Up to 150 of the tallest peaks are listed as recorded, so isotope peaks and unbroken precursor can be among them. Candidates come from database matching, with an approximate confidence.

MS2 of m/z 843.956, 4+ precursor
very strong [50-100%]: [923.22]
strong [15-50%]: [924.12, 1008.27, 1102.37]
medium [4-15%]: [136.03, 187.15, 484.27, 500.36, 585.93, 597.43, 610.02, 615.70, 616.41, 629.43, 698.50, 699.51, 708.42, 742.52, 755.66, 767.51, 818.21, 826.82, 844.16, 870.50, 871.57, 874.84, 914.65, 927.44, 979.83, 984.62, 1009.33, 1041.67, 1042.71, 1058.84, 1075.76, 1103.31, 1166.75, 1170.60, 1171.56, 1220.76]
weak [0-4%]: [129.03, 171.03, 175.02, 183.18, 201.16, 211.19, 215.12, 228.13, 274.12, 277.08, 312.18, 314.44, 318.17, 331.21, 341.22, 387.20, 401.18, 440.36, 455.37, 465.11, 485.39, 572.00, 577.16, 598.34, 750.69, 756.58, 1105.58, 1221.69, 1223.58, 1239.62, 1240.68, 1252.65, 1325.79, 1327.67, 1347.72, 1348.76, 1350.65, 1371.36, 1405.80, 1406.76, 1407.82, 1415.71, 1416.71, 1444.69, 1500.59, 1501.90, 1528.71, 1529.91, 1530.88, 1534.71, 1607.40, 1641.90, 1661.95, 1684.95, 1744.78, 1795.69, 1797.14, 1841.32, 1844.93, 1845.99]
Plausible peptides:
#1 LRTLLTGDGGGESTGLPLTQGKDAYELEVLLR (prob. 99%)
PTMs: none | Molecular formula: C147H246N40O50 | Monoisotopic mass: 3371.7936 Da | Backbone bonds with an ion: 23 of 31 | Species: Mus musculus | Order taken from the database: L1-L4, G7-D8, P17-L18, G21-K22, A24-Y25
Peak annotations:
| m/z | ion |
|---|---|
| 175.02 | y_1+ |
| 401.18 | y_3+ |
| 201.16 | y_3++ |
| 500.36 | y_4+ |
| 629.43 | y_5+ |
| 742.52 | y_6+ |
| 871.57 | y_7+ |
| 1105.58 | y_9+ |
| 1220.76 | y_10+ |
| 1405.80 | y_12+ |
| 767.51 | y_13++ |
| 818.21 | y_14++ |
| 923.22 | y_16++ |
| 979.83 | y_17++ |
| 1008.27 | y_18++ |
| 1058.84 | y_19++ |
| 1102.37 | y_20++ |
| 1166.75 | y_21++ |
| 1252.65 | y_24++ |
| 484.27 | b_4+ |
| 597.43 | b_5+ |
| 698.50 | b_6+ |
| 870.50 | b_8+ |
| 927.44 | b_9+ |
| 984.62 | b_10+ |
| 1041.67 | b_11+ |
| 1170.60 | b_12+ |
| 585.93 | b_12++ |
| 1415.71 | b_15+ |
| 708.42 | b_15++ |
| 1239.62 | b_13-H2O+ |
| 699.51 | b_15-H2O++ |
| 136.03 | imm Y |
| 598.34 | b_5+ isotope |
| 1171.56 | b_12+ isotope |
| 1221.69 | y_10+ isotope |
| 1240.68 | b_13-H2O+ isotope |
| 1406.76 | y_12+ isotope |
| 1416.71 | b_15+ isotope |

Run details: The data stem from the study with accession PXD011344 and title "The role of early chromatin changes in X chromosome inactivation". Taxon: Mus musculus. The protein sample was treated with trypsin for digestion. The peptide ions were fragmented by HCD; the mass spectrometer was Orbitrap Fusion. Expect fragment mass errors of up to 0.5 m/z.